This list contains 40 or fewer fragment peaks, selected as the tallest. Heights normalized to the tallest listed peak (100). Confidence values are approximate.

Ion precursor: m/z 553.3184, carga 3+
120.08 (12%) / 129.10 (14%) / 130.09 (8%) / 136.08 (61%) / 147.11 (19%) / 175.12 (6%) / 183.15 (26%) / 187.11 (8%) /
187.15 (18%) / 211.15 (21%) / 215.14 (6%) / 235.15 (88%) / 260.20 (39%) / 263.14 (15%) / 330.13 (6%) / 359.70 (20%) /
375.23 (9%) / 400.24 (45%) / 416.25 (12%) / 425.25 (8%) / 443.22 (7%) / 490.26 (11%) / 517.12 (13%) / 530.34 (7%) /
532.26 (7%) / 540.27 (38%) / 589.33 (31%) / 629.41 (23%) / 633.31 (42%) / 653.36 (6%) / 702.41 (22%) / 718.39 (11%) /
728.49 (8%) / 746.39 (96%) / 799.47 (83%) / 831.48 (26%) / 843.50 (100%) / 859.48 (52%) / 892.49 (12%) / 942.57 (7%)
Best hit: AFREELLPLVDDIK (99%)
Chemical formula: C76H124N18O23 | Monoisotopic mass: 1656.9087 Da | Error: +14.9 ppm | Intensity explained: 61% | Bonds covered: 9 of 13 | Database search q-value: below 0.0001 | Source protein: Glutamyl aminopeptidase (pepA, A0AB35G036) | Observed mass: 1656.933 Da | Residues whose order the peaks leave open: A1-E5
Assigned peaks: 120.08 imm F, 129.10 y1-H2O, 130.09 y1-NH3, 147.11 y1, 183.15 int(LP-CO), 211.15 int(LP), 260.20 y2, 330.13 int(VDD), 375.23 y3, 400.24 y7 2+, 425.25 int(PLVD), 443.22 int(LVDD), 490.26 y4, 540.27 int(PLVDD), 589.33 y5, 633.31 b5, 653.36 int(PLVDDI), 702.41 y6, 718.39 a6, 746.39 b6, 799.47 y7, 831.48 a7, 859.48 b7

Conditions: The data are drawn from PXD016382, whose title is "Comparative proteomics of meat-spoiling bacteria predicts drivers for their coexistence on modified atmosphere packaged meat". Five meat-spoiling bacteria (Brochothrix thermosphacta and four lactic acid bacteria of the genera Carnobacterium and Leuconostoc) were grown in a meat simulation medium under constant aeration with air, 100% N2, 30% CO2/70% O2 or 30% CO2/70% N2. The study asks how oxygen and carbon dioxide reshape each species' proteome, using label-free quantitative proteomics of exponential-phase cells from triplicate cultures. The sample: material: bacterial cells; medium: meat simulation medium; time: exponential growth phase. Digestion of the proteins employed trypsin. Mass spectrometer: Q Exactive HF-X. Fragmentation method: HCD.